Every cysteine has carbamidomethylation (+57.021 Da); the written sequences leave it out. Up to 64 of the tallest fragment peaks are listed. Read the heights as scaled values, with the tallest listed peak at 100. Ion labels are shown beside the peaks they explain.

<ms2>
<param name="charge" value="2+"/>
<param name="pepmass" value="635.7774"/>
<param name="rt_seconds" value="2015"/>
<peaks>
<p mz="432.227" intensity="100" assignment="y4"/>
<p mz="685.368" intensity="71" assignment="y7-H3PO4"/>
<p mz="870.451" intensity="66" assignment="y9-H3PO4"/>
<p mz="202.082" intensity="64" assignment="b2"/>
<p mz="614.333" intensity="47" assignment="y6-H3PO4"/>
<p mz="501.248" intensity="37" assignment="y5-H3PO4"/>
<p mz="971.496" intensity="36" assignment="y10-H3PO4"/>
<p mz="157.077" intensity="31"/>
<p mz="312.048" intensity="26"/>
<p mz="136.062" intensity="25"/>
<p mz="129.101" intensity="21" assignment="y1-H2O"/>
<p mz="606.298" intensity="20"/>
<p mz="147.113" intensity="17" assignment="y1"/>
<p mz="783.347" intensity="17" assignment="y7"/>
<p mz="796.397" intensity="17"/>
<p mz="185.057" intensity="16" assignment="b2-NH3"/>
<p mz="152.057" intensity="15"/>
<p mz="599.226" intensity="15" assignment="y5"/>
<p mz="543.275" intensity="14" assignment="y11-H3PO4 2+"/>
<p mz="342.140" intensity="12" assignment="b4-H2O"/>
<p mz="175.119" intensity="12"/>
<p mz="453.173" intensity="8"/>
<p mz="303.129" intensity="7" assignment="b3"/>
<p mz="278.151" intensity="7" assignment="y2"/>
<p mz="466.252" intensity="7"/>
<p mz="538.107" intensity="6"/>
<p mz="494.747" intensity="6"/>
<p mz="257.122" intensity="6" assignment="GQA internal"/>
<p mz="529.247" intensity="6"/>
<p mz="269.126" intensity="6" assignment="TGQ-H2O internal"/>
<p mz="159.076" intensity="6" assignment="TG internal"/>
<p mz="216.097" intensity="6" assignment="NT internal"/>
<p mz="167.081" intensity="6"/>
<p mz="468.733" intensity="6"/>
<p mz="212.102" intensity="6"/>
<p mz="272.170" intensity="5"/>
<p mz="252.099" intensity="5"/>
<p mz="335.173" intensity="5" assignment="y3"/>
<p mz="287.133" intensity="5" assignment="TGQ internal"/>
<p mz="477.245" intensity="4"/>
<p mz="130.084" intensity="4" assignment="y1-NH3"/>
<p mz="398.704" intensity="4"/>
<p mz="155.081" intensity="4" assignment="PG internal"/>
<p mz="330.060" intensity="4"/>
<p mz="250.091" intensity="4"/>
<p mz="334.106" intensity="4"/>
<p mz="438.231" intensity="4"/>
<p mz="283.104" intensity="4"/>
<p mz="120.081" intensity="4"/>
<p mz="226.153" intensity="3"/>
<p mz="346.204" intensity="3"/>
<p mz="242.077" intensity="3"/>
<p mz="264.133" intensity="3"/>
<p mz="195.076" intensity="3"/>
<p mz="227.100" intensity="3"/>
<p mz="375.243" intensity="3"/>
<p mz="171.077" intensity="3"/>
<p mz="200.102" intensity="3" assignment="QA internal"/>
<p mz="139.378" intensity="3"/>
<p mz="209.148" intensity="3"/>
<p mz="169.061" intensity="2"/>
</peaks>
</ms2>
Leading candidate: SNTGQAIS(+79.97)PGMK
Confidence: high
Theoretical neutral mass: 1269.5425 Da; Mass error: -1.7 ppm; Intensity explained: 69%; Bonds covered: 8 of 11; Protein: MAP kinase-activated protein kinase 3 (MAPKAPK3, Q16644); Position in protein: 244-255; Specificity: one end was not made by the enzyme

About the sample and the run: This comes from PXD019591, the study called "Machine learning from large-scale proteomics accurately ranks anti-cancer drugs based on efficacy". The biological material was derived from Homo sapiens. Proteomic and phosphoproteomic profiling of a panel of AML, esophageal and hepatocellular carcinoma cell lines, each grown in three independent cultures, to train a machine learning model that ranks anti-cancer drugs by efficacy. Runs are basal profiles without drug treatment. Sample conditions: material: cancer cell line. The digesting enzyme was trypsin. These spectra were measured on Q Exactive Plus.